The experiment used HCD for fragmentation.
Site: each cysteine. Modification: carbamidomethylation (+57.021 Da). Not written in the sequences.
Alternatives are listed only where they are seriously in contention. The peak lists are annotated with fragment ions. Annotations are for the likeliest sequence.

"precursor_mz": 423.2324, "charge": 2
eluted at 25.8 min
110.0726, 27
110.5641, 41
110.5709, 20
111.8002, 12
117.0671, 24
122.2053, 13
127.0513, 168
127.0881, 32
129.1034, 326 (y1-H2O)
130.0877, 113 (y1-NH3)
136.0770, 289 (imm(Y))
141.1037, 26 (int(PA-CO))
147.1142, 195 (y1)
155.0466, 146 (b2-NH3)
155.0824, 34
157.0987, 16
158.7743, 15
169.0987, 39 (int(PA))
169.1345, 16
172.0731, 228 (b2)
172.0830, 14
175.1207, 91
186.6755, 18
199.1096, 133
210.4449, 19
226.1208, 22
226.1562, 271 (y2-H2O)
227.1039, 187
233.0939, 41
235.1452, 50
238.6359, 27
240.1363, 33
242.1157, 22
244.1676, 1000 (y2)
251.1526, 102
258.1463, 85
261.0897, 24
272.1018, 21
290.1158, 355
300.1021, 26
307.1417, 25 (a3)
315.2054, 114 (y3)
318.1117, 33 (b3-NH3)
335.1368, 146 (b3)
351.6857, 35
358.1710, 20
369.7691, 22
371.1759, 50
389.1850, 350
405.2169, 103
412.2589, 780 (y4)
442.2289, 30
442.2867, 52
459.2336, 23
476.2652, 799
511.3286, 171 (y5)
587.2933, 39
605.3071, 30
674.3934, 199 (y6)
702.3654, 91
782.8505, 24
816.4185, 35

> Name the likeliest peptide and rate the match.
GNYVPAPK (confidence 99%)

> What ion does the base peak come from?
At m/z 244.1676 the ion is y2, which denotes the last 2 residues (PK), charge 1+.

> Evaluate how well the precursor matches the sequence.
Calc. m/z 423.2294, error +7.0 ppm.